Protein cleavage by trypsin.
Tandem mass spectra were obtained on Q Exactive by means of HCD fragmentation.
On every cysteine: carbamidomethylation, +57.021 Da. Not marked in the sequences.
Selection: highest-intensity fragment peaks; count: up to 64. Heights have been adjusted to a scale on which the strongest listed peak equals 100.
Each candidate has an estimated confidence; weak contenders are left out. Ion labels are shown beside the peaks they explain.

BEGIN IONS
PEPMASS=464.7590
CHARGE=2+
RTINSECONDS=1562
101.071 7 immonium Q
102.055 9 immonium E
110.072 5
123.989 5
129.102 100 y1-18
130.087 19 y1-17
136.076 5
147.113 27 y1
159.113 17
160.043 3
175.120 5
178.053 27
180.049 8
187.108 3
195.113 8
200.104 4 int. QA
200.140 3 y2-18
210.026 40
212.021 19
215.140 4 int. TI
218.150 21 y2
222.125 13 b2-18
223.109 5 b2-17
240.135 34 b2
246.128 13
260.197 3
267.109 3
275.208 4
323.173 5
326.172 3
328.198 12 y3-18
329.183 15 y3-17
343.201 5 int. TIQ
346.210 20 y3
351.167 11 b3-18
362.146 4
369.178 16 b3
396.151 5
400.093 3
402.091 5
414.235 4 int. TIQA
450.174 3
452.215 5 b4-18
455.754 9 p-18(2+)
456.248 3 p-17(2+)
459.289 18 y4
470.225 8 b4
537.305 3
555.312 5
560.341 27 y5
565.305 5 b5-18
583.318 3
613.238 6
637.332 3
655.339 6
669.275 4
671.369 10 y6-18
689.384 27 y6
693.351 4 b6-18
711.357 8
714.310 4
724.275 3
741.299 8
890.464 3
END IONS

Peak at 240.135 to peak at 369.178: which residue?
The gap amounts to 129.043; the matching residue is glutamate (E) at residue mass 129.043.

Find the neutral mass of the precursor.
927.503 Da, i.e. (m/z − 1.00728) × 2.

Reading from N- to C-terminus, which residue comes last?
The residue is lysine (K).

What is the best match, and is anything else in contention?
[Gln->pyro-Glu]-QKETIQAK
Posterior probability: 0.99

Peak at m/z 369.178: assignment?
Identity of m/z 369.178: b3 - the first 3 residues (QKE), charge 1+.

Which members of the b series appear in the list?
b2, b3 and b4.

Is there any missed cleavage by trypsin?
Number missed: 1, directly after K2.